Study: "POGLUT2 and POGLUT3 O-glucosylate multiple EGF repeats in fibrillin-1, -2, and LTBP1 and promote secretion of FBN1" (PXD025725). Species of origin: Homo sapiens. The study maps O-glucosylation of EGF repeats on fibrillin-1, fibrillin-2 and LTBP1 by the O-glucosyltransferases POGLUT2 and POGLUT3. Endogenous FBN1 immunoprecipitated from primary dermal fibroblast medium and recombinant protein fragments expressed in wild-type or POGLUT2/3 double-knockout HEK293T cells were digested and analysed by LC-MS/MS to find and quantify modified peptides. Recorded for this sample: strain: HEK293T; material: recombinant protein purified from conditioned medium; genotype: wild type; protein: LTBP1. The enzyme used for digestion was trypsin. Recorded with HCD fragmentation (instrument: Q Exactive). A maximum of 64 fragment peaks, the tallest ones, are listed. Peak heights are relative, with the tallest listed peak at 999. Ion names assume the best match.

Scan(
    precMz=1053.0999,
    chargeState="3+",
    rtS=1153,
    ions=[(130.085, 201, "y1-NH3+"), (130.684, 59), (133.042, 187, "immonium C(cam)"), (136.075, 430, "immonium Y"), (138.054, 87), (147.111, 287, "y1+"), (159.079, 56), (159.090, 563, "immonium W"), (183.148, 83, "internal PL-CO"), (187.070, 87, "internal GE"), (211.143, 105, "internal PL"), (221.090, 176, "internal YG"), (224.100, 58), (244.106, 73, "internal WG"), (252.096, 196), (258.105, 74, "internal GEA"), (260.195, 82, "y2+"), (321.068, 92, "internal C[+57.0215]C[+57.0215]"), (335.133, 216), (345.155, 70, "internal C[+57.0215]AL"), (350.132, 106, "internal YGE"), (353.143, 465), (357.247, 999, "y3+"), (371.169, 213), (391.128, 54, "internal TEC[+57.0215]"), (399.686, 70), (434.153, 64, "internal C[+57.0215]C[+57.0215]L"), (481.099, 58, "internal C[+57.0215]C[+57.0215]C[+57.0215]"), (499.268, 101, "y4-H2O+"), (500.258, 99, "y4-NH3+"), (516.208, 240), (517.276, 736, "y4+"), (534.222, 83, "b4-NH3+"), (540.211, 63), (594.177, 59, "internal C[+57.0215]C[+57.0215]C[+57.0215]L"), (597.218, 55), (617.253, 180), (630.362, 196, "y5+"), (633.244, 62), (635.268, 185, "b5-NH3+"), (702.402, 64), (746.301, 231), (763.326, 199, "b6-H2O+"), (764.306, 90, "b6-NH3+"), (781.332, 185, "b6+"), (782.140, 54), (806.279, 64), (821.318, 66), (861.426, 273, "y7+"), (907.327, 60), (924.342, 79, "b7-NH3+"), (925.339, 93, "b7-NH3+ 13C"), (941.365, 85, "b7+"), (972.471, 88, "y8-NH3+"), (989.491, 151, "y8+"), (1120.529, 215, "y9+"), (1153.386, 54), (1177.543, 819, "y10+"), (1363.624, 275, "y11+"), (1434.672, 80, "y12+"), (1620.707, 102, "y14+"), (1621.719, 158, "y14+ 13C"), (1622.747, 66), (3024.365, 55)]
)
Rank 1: [+57.0215]-QTTYTEC[+57.0215]C[+57.0215]C[+57.0215]LYGEAWGMQC[+57.0215]ALC[+57.0215]PLK - 40%